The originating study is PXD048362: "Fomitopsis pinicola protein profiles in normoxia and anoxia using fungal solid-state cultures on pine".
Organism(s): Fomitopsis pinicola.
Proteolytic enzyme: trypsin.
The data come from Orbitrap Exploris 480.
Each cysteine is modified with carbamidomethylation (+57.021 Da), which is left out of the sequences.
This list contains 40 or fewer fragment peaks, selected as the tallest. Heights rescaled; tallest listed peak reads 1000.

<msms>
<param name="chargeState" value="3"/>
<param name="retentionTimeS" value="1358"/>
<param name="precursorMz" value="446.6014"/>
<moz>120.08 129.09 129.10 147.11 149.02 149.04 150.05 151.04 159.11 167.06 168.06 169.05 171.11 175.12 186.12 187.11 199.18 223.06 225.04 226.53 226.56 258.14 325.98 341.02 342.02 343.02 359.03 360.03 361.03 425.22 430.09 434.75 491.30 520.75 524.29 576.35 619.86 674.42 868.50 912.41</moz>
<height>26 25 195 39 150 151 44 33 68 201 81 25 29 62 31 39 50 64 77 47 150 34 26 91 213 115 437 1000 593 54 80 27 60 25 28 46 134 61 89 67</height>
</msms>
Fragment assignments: 147.11 y1, 674.42 y7, 868.50 y9, 434.75 y9(2+), 491.30 y10(2+), 576.35 y12(2+), 619.86 y13(2+), 187.11 b2, 129.10 y1-H2O, 159.11 a2
Interpretation: VSGLIGHAISAGKK
P(correct): 90%
Modified residues: none; Elemental formula: C59H104N18O17; Calculated mass: 1336.7827 Da; Precursor error: -0.2 ppm; Cleavages seen: 6 of 13; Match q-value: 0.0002; Order not shown by the fragments: G3-L4, G6-H7, A8-K13